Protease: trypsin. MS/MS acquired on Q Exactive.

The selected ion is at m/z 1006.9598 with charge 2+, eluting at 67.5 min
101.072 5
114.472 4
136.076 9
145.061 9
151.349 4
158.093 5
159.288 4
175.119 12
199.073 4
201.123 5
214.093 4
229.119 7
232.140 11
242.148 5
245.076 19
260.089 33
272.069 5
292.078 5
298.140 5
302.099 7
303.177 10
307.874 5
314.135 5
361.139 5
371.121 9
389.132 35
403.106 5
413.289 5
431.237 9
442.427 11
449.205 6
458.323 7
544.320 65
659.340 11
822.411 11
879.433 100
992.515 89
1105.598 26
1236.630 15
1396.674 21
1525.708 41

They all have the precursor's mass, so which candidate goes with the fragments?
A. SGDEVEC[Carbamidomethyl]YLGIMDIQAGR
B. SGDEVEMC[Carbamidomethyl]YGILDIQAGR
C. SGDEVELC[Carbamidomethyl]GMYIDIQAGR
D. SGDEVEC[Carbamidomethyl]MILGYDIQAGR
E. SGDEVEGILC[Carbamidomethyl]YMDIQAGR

Option D. Match counts for b and y ions: 12 for A, 12 for B, 11 for C, 16 for D and 11 for E.

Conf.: high
Annotation: 175.119 (y1) | 232.140 (y2) | 303.177 (y3) | 431.237 (y4) | 544.320 (y5) | 659.340 (y6) | 822.411 (y7) | 879.433 (y8) | 992.515 (y9) | 1105.598 (y10) | 1236.630 (y11) | 1396.674 (y12) | 1525.708 (y13) | 145.061 (b2) | 260.089 (b3) | 389.132 (b4) | 158.093 (y1-17) | 371.121 (b4-18) | 201.123 (int(EV-28)) | 229.119 (int(EV)) | 242.148 (int(IQ)) | 245.076 (int(DE)) | 292.078 (int(C[Carbamidomethyl]M)) | 302.099 (int(GDE)) | 449.205 (int(LGYD)) | 101.072 (immonium Q) | 136.076 (immonium Y)